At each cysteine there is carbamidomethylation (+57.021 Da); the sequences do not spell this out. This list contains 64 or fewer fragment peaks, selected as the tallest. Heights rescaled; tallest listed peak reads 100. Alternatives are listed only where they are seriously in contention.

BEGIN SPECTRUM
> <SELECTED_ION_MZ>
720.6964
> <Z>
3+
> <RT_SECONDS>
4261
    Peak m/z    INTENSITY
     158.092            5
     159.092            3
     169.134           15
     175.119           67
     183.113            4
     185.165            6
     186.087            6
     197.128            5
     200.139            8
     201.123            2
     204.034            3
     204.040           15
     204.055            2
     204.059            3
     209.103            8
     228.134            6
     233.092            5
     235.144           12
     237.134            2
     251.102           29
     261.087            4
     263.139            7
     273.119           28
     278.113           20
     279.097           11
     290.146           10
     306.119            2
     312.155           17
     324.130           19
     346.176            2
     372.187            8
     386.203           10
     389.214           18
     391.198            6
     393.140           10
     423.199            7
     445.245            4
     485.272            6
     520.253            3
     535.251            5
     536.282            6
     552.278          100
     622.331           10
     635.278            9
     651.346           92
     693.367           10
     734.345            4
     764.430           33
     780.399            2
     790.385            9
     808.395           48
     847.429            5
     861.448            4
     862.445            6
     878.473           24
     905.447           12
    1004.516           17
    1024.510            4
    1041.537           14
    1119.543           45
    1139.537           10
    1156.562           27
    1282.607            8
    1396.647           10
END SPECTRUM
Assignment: SGQLVHADPVDYNLVYVDR
Probability: 99%
Modifications: none | Monoisotopic mass: 2159.0647 Da | Precursor mass error: +1.2 ppm | Explained intensity: 90%
Fragment matches:
- y1-NH3, 158.092
- int(PV-CO), 169.134
- y1, 175.119
- int(GQ), 186.087
- int(PV), 197.128
- int(NL-CO), 200.139
- int(HA), 209.103
- int(NL), 228.134
- int(VY-CO), 235.144
- int(VH), 237.134
- int(DY-CO), 251.102
- int(VY), 263.139
- b3, 273.119
- int(YN), 278.113
- int(DY), 279.097
- y2, 290.146
- int(DPV), 312.155
- int(HAD), 324.130
- y3-NH3, 372.187
- b4, 386.203
- y3, 389.214
- int(YNL), 391.198
- int(DYN), 393.140
- int(VHAD), 423.199
- b5, 485.272
- y4-NH3, 535.251
- y4, 552.278
- b6, 622.331
- y5, 651.346
- b7, 693.367
- y6, 764.430
- a8, 780.399
- b8-H2O, 790.385
- b8, 808.395
- y7-NH3, 861.448
- y7, 878.473
- b9, 905.447
- b10, 1004.516
- y8-NH3, 1024.510
- y8, 1041.537
- b11, 1119.543
- y9-NH3, 1139.537
- y9, 1156.562
- b12, 1282.607
- b13, 1396.647

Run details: Cleavage enzyme: trypsin. The mass spectrometer used for acquisition was Q Exactive.